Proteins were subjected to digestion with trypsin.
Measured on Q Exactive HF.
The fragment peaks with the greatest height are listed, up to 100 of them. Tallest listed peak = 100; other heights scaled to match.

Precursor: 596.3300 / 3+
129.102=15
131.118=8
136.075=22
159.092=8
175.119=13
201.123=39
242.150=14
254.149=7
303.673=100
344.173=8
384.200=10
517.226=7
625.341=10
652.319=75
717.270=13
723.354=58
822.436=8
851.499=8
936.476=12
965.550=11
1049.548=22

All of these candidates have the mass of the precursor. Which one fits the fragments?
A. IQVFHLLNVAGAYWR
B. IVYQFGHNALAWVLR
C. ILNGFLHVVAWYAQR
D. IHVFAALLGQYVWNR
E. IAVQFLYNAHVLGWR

A = IQVFHLLNVAGAYWR.

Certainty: confident, 99%
Labelled peaks: imm(Y) (136.075); imm(W) (159.092); y1 (175.119); b2 (242.150); y2-NH3 (344.173); internal-VFH (384.200); b5 (625.341); y5 (652.319); y6 (723.354); y7 (822.436); b7 (851.499); y8 (936.476); b8 (965.550); y9 (1049.548)